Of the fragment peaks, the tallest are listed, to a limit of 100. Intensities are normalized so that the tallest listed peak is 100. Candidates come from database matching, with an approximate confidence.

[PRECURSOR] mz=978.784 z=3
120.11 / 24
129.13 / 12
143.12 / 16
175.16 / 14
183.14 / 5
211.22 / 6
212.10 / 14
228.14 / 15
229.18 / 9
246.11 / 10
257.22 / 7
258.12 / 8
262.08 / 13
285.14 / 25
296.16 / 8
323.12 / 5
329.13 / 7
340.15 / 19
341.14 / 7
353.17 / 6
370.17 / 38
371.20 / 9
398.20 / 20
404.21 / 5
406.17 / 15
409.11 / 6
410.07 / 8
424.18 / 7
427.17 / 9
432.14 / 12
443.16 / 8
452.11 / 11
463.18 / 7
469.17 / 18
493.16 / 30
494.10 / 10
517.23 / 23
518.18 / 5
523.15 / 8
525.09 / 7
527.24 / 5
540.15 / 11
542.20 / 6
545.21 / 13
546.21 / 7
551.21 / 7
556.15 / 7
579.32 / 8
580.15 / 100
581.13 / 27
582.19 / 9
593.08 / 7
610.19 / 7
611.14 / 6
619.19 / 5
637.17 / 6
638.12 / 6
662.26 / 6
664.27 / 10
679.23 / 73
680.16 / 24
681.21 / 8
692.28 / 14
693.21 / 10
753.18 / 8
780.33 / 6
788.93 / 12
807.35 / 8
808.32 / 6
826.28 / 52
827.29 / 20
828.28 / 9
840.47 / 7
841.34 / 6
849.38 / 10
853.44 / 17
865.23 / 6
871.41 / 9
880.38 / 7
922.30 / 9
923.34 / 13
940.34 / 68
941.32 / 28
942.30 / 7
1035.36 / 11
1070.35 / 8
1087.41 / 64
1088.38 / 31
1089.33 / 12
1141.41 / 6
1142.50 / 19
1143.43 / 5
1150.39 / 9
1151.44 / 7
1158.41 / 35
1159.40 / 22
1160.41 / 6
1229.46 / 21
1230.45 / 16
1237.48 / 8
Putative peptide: GIGGIFFDDIDSPNQEAAFNFVSSC[Carbamidomethyl]AR
Confidence: confident
PTMs: carbamidomethylation on C25
Species: Drosophila melanogaster
Measured neutral mass: 2933.330 Da
Stretches of unproven order: G1-G4, P13-Q15
Peak identities: 580.15 -> y5, 679.23 -> y6, 940.34 -> y8, 1087.41 -> y9, 826.28 -> y7, 370.17 -> a5, 1158.41 -> y10, 1088.38 -> y9 M+1, 493.16 -> y4, 941.32 -> y8 M+1, 581.13 -> y5 M+1, 285.14 -> b4, 120.11 -> F immonium, 680.16 -> y6 M+1, 517.23 -> a6, 1159.40 -> y10 M+1, 1229.46 -> y11, 398.20 -> b5, 827.29 -> y7 M+1, 340.15 -> y6++, 853.44 -> b16++, 143.12 -> a2 or b4++, 1230.45 -> y11 M+1, 228.14 -> b3 or y2-H2O, 406.17 -> y3, 692.28 -> b7, 175.16 -> y1, 545.21 -> b6, 923.34 -> y8-NH3, 788.93 -> b15++, 1035.36 -> b10, 664.27 -> a7, 246.11 -> y2, 494.10 -> y4 M+1, 849.38 -> y15++, 1150.39 -> b11, 922.30 -> b9, 1237.48 -> b12, 807.35 -> b8, 1070.35 -> y9-NH3, 1151.44 -> b11 M+1, 1141.41 -> y10-NH3, 662.26 -> y6-NH3, 527.24 -> b6-H2O

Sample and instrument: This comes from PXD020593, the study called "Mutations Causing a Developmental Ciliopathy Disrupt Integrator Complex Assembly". The study covers Drosophila melanogaster and Homo sapiens. Proteins were proteolysed with trypsin. The instrument in this experiment was Orbitrap Fusion. Fragments were measured at unit resolution, so match them within 0.5 m/z.